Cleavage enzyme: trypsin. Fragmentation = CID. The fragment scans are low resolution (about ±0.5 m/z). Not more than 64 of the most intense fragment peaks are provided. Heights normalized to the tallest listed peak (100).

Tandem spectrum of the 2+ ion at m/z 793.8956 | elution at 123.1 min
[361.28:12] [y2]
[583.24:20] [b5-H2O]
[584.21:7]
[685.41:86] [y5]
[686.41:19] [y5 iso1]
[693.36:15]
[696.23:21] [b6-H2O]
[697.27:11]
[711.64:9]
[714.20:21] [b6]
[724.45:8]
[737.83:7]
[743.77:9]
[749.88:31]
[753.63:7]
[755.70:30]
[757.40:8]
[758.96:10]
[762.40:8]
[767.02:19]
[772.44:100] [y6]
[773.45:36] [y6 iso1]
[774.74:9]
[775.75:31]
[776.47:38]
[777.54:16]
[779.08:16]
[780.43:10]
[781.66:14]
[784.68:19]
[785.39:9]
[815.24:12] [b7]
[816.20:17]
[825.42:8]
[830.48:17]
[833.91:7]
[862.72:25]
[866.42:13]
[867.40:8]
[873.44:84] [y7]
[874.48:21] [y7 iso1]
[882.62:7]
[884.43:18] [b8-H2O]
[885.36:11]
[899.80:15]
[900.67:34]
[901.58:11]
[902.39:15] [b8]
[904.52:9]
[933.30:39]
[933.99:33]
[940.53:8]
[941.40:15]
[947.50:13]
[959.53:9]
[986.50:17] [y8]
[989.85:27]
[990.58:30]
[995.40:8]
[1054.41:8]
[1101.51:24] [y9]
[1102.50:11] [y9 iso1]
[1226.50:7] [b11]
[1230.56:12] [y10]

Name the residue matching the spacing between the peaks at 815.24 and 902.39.
gap=87.15; residue=serine (S); residue mass=87.03

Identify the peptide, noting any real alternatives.
ENLEDLTSPNLWR [0.99]

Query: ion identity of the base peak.
The ion y6 accounts for m/z 772.44: the last 6 residues (SPNLWR), charge 1+.

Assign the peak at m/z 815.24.
Peak at m/z 815.24, assigned b7: the first 7 residues (ENLEDLT), charge 1+.

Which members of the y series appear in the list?
y2, y5, y6, y7, y8, y9 and y10.